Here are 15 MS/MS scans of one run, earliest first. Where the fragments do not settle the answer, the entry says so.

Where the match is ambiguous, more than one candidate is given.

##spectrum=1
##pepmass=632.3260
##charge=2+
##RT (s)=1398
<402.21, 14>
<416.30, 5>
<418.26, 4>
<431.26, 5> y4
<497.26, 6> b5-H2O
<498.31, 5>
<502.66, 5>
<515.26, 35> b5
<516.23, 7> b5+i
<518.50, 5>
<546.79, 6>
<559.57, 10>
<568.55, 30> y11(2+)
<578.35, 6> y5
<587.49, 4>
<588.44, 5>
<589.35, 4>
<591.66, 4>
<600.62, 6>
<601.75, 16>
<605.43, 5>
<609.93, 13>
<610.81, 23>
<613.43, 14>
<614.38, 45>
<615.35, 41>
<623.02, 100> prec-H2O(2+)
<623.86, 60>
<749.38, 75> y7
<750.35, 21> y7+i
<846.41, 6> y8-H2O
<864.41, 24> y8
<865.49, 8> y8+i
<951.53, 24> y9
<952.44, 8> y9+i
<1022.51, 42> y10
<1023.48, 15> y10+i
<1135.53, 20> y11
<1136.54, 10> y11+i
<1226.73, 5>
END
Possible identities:
1. KLASN[Deamidated]GNFANAR (0.99)
Chemical formula: C53H86N18O18 | Precursor mass error: +0.6 ppm | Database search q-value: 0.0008 | Order not fixed by the main ion series: G6-N7, A9-R12

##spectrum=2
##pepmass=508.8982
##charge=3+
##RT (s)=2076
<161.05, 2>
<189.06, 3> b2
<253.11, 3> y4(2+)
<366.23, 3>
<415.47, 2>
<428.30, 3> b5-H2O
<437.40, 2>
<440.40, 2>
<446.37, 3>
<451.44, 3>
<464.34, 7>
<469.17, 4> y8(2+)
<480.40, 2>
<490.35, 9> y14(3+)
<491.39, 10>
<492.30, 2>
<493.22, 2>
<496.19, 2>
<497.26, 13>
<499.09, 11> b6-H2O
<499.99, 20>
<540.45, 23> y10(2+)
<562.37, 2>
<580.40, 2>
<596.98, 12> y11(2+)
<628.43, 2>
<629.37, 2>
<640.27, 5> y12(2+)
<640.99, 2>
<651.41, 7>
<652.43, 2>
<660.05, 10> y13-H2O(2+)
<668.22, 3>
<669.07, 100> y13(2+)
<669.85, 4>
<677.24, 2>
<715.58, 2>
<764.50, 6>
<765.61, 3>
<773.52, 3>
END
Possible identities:
1. GMGSIAAMEN[Deamidated]GSKDR (0.90)
2. GMGSLAAMEN[Deamidated]GSKDR (0.05)
These differ only by I and L, which have the same mass.
Chemical formula: C59H101N19O24S2 | Precursor mass error: +1.3 ppm | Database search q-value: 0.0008 | Order not fixed by the main ion series: M8-G11, S12-R15

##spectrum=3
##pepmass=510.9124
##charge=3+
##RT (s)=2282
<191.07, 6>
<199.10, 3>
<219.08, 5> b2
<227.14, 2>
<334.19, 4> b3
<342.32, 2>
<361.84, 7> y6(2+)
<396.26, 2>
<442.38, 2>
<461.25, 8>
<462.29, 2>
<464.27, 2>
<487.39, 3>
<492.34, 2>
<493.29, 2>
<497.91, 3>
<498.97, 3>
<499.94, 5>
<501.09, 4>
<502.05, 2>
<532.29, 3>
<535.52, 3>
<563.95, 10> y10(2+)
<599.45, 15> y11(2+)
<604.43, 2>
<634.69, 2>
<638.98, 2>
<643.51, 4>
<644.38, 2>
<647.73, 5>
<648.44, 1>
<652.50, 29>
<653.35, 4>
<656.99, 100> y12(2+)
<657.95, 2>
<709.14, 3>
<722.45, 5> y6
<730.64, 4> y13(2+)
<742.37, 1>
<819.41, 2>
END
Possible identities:
1. AFDAN[Deamidated]STTPIMHPK (0.90)
Chemical formula: C67H103N17O22S | Precursor mass error: -2.0 ppm | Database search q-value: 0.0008 | Order not fixed by the main ion series: N5-T8, P9-K14

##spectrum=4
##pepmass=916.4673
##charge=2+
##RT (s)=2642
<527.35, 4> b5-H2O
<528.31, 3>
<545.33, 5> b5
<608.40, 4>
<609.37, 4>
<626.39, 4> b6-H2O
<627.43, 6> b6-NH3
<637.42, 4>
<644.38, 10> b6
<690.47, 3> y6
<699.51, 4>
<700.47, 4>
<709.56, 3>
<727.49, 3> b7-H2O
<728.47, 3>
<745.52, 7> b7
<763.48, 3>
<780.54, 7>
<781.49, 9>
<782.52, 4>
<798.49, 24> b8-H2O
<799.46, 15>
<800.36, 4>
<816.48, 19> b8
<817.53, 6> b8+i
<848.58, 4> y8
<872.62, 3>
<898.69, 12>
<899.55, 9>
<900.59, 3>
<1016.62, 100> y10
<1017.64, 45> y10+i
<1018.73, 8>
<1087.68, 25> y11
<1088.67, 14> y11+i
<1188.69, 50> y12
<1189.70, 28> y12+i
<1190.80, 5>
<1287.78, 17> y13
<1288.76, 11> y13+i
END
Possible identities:
1. TSENLVTAPAGTTLEEAK (0.90)
Chemical formula: C77H130N20O31 | Precursor mass error: -0.6 ppm | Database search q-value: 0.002 | Cleavage: one end was not made by the enzyme | Order not fixed by the main ion series: T1-L5, P9-A10, G11-T12, T13-K18

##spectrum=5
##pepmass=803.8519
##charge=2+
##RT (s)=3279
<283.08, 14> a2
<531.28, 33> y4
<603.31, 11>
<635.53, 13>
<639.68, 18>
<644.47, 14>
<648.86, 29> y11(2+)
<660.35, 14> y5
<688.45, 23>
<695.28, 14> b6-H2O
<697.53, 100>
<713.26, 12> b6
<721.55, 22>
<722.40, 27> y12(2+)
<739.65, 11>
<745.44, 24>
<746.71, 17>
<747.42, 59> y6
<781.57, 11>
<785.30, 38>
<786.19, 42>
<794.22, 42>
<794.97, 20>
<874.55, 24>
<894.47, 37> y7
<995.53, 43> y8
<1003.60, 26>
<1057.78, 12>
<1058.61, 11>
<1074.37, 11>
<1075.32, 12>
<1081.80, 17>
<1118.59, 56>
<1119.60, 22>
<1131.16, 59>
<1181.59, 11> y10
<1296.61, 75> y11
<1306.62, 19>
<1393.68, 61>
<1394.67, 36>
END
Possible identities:
1. YFN[Deamidated]GETFSENEIR (0.99)
Chemical formula: C71H99N17O26 | Precursor mass error: -3.4 ppm | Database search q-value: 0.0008 | Order not fixed by the main ion series: G4-E5, N10-R13

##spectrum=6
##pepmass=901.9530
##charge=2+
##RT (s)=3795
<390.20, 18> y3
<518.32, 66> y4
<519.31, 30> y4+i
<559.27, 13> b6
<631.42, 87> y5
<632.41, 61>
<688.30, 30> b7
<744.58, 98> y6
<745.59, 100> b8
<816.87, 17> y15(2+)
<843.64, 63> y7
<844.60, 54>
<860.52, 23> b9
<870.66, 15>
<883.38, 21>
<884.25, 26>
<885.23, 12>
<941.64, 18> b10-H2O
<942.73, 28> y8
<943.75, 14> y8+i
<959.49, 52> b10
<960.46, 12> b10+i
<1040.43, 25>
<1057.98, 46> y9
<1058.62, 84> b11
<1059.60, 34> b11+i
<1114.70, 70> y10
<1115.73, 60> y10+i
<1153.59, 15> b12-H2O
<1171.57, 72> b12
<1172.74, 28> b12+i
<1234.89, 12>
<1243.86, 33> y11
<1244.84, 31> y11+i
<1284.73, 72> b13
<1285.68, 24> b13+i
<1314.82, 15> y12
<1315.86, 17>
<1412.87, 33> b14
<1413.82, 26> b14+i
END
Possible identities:
1. AVADMAEGDVVLLQNTR at M+1 (0.45)
2. AVADMAEGDVVLLQ[Deamidated]NTR (0.25)
3. AVADMAEGDVVLLQN[Deamidated]TR (0.10)

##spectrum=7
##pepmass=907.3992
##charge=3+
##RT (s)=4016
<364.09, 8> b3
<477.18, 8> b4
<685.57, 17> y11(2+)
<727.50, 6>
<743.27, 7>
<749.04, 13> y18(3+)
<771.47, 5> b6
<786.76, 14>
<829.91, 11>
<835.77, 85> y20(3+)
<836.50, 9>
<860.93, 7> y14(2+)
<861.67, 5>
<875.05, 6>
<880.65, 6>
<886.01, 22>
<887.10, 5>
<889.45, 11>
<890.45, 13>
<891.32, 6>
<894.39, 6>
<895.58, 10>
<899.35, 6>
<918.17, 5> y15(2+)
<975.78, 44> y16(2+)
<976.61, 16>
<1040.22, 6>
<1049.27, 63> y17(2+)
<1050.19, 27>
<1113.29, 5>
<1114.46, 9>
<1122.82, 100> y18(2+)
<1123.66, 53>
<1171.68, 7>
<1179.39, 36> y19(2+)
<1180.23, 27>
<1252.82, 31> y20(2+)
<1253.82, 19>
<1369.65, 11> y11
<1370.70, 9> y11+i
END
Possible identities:
1. SEFLFM[Oxidation]N[Deamidated]NTHLPNEDEQFEAYK (0.35)
2. SEFLFM[Oxidation]NN[Deamidated]THLPNEDEQFEAYK (0.25)
3. SEFLFM[Oxidation]NNTHLPNEDEQ[Deamidated]FEAYK (0.15)
4. SEFLFM[Oxidation]NNTHLPN[Deamidated]EDEQFEAYK (0.10)
The doubt is over which residue is modified.

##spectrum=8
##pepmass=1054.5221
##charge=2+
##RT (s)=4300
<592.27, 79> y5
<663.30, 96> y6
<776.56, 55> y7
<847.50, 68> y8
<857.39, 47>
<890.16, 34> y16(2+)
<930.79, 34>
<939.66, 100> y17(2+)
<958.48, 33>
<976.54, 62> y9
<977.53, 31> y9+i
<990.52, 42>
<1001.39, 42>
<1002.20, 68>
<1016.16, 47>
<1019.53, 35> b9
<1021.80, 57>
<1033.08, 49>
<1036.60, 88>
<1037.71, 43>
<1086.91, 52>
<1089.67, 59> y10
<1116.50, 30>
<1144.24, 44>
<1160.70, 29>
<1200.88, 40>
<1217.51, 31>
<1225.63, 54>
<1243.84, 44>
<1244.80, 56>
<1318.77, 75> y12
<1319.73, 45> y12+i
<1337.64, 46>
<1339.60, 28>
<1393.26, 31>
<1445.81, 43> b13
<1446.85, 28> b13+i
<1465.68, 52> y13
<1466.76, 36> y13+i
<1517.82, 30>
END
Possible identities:
1. TEVGQQFTQIEALAN[Deamidated]GWSK (0.90)
Chemical formula: C93H142N24O32 | Precursor mass error: +3.5 ppm | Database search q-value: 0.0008 | Order not fixed by the main ion series: T1-E2, G4-Q6, T8-Q9, N15-K19

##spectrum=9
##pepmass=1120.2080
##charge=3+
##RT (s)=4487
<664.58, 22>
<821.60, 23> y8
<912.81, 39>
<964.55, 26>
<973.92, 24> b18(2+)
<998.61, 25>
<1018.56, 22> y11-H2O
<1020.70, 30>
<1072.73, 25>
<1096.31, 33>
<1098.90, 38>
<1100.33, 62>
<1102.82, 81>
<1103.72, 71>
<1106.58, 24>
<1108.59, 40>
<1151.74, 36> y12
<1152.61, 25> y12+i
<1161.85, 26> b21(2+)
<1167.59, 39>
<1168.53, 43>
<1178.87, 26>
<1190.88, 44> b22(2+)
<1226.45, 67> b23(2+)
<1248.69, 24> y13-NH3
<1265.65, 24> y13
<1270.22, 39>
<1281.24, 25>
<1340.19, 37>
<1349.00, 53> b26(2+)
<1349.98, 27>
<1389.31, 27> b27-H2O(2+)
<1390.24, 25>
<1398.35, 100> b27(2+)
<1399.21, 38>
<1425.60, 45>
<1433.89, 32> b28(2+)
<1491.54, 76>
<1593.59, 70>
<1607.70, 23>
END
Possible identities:
1. AVTLELGEPSDKVDLYDTFNN[Deamidated]GASGTVANGFR (0.80)
2. AVTLELGEPSDKVDLYDTFN[Deamidated]NGASGTVANGFR (0.05)
The doubt is over which residue is modified.

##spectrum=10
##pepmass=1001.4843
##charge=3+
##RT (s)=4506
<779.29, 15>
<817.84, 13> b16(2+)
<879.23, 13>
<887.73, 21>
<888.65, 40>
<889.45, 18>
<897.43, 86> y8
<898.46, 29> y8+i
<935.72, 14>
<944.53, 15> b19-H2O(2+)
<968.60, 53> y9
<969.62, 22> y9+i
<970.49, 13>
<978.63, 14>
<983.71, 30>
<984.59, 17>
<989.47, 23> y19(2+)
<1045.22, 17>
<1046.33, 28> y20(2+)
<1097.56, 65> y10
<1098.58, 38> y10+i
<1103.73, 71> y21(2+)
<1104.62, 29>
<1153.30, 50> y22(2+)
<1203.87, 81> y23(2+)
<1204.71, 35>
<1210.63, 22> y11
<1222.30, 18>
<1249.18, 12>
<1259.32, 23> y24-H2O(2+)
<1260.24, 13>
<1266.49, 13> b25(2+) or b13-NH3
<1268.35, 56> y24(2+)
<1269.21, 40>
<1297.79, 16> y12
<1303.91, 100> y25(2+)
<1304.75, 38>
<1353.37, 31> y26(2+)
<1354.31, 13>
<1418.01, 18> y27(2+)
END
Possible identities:
1. APEVAETVDNTVGTIDASIEAPQAEEPVK + a sodium ion in place of a proton (+21.982 Da) (site open) (0.90)

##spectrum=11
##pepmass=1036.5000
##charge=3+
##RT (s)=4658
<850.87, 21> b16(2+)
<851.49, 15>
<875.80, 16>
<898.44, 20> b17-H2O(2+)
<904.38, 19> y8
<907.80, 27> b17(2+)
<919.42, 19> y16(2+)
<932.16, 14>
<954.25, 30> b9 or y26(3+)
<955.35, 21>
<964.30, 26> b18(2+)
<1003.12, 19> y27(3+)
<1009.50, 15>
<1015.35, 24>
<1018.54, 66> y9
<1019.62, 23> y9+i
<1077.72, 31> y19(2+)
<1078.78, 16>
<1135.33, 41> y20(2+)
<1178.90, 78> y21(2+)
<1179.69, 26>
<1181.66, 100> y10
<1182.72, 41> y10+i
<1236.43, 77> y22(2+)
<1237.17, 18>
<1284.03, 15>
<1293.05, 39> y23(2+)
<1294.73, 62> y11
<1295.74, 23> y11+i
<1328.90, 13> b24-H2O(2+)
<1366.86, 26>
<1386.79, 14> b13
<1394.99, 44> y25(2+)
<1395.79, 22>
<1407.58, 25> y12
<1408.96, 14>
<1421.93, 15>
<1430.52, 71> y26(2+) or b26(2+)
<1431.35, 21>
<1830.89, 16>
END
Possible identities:
1. TFAGM[Oxidation]LDSN[Deamidated]GFIDKGEIIYNDLELADTK (0.95)
Chemical formula: C137H211N31O49S | Precursor mass error: +2.9 ppm | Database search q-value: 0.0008 | Order not fixed by the main ion series: F2-A3, G4-M5, G10-I12, K14-E16, D21-K28

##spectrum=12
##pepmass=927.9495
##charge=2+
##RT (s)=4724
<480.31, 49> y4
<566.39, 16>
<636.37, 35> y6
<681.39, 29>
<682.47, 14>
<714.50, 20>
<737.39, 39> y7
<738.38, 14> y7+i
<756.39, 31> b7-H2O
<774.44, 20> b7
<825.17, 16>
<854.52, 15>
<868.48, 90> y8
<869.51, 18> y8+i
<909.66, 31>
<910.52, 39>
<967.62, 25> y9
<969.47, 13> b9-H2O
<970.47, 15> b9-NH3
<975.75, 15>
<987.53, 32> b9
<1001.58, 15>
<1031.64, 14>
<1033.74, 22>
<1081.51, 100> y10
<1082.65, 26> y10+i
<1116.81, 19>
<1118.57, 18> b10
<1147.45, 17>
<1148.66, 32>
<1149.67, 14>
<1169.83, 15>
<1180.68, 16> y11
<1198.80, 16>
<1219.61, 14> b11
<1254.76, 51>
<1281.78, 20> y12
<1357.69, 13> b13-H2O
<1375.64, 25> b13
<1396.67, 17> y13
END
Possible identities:
1. N[Deamidated]TELDTVNVMTGVFTGR (0.98)
Chemical formula: C78H127N21O29S | Precursor mass error: +0.8 ppm | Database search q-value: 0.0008 | Order not fixed by the main ion series: N1-L4, G12-V13, F14-R17

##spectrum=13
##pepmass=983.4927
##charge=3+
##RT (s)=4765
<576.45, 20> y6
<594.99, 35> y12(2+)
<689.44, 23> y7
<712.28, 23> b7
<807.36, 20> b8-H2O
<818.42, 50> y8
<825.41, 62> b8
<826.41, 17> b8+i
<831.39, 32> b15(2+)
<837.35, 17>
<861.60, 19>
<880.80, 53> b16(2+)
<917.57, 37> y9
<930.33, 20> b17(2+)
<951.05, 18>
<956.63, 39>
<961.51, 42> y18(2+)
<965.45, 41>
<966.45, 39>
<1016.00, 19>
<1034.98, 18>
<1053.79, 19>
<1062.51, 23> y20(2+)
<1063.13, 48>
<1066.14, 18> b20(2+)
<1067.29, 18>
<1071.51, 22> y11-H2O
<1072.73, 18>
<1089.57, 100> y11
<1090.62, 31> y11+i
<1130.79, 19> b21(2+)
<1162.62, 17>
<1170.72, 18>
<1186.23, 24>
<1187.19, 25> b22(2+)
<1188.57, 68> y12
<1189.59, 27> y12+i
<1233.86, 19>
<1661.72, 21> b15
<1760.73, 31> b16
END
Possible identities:
1. GEVDPLTIMADQYDLVVN[Deamidated]GVELSSGAVR (0.85)
Chemical formula: C127H206N32O46S | Precursor mass error: +2.6 ppm | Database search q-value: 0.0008 | Order not fixed by the main ion series: G1-T7, M9-A10, D11-L15, N18-G19, S23-R28

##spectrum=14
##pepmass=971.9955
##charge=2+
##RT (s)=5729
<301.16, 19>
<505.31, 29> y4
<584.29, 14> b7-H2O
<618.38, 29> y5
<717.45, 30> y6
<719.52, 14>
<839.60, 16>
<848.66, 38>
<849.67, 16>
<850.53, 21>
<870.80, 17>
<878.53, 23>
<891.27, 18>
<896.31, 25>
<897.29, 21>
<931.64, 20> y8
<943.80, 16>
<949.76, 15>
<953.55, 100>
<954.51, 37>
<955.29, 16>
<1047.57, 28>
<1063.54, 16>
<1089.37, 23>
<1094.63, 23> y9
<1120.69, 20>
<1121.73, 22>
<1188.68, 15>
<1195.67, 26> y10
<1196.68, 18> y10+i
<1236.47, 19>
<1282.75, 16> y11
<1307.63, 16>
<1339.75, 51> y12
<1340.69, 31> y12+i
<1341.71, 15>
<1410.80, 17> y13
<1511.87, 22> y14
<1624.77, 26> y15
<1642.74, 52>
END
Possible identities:
1. GTGTLTAGSTYDVVITQTR at M+2 (0.90)
Chemical formula: C82H137N23O31 | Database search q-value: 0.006 | Order not fixed by the main ion series: G1-T4, D12-V13, T16-R19

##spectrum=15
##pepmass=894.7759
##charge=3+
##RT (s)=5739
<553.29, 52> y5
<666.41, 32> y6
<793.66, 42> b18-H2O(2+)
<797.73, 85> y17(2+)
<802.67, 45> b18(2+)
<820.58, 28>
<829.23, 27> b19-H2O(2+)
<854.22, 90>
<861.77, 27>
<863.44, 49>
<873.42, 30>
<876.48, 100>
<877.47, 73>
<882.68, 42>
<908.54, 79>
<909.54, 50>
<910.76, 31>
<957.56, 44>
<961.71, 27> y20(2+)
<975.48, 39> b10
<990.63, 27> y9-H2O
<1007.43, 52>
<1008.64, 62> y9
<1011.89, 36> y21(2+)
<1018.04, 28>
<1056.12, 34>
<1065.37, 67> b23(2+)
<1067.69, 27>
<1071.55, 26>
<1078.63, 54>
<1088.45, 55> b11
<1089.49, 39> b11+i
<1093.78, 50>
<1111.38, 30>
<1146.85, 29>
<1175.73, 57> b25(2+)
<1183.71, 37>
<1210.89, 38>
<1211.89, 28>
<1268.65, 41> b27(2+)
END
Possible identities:
1. ALSETSATTIIGGGDSAAAVN[Deamidated]QLGYADK (0.25)

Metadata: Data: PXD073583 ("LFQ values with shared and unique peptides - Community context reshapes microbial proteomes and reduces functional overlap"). Sample conditions: medium: YCFA medium. Digest: trypsin. These are CID spectra. Fragments were measured at unit resolution, so match them within 0.5 m/z.